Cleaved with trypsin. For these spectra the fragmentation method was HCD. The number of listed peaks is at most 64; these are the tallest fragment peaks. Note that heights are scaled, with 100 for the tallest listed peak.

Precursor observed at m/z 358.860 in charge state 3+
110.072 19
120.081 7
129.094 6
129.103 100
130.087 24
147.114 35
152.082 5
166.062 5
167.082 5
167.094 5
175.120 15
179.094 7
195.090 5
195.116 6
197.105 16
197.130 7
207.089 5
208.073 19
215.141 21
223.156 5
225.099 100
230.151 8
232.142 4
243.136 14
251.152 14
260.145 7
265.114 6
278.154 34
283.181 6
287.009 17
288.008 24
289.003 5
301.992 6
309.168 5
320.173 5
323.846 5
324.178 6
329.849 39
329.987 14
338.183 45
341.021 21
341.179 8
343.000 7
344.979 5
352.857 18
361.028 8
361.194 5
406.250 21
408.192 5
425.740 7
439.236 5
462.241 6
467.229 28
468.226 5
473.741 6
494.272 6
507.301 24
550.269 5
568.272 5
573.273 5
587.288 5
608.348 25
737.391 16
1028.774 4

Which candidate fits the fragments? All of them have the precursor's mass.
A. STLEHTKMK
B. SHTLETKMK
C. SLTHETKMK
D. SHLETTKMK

D - SHLETTKMK. A count of matched b and y ions gives 6 for A, 9 for B, 7 for C and 12 for D.

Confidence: 0.99
Fragment assignments:
* 147.114 = y1
* 278.154 = y2
* 406.250 = y3
* 507.301 = y4
* 608.348 = y5
* 737.391 = y6
* 425.740 = y7²⁺
* 494.272 = y8²⁺
* 329.849 = y8³⁺
* 225.099 = b2
* 338.183 = b3
* 467.229 = b4
* 568.272 = b5
* 129.103 = y1-H2O
* 130.087 = y1-NH3
* 260.145 = y2-H2O
* 195.116 = y3-NH3²⁺
* 207.089 = b2-H2O
* 320.173 = b3-H2O
* 550.269 = b5-H2O
* 197.105 = a2
* 352.857 = p-H2O³⁺
* 215.141 = internal-LE-CO
* 223.156 = internal-HL-CO
* 230.151 = internal-TK
* 243.136 = internal-LE
* 251.152 = internal-HL
* 361.194 = internal-TKM
* 462.241 = internal-TTKM
* 110.072 = Imm-H